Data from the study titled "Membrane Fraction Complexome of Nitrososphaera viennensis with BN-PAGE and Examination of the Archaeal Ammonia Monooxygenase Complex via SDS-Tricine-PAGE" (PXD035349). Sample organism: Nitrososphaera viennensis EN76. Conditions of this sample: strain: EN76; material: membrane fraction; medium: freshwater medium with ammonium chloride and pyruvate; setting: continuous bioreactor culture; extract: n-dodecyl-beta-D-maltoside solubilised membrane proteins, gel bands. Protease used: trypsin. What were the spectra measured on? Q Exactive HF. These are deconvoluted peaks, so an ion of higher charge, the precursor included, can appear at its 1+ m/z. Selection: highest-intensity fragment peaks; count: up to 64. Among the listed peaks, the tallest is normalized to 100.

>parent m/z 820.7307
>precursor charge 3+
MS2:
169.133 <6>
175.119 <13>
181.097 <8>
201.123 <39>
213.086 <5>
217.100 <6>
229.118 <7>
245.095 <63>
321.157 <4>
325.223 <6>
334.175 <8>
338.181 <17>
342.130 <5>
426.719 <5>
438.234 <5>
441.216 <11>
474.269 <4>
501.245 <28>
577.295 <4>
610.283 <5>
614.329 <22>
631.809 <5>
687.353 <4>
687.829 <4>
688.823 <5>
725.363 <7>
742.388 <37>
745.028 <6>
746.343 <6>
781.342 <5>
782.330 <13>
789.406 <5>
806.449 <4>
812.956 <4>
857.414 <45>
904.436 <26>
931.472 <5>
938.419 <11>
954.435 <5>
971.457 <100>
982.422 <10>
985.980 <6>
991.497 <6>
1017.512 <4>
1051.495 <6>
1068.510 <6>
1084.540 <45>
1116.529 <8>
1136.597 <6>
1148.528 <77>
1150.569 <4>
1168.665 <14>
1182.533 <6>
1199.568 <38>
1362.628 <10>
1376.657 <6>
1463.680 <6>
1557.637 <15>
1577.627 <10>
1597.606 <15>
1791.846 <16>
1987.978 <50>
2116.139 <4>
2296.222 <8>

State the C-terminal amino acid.
It is arginine (R).

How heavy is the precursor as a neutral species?
Take the m/z, subtract 1.00728, multiply what remains by 3, and you get 2459.170 Da.

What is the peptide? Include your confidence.
DLPM(+15.99)PVKAETYDINDQLYYR
Match probability: 99%

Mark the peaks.
y7+ 971.457
PM(+15.99) internal 245.095
y16+ 1987.978
y6+ 857.414
y8+ 1084.540
a2+ 201.123
y9+ 1199.568
y5+ 742.388
y3+ 501.245
y4+ 614.329
y2+ 338.181
y14+ 1791.846
y1+ 175.119
PM(+15.99)PV internal 441.216
y10+ 1362.628
y18++ 1116.529
y5-NH3+ 725.363
b2+ 229.118
y16-NH3++ 985.980
y11+ 1463.680
y9-NH3+ 1182.533
PM(+15.99)-CO internal 217.100
PVK internal 325.223
y7-NH3+ 954.435
b12++ 688.823
y2-NH3+ 321.157

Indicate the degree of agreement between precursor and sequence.
We calculate m/z 820.7299, so the error is +1.0 ppm.

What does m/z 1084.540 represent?
The m/z 1084.540 peak is y8+, meaning the last 8 residues (INDQLYYR), charge 1+.

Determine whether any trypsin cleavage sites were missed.
1, located after K7.

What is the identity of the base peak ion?
The peak at m/z 971.457 belongs to y7+, i.e. the last 7 residues (NDQLYYR), charge 1+.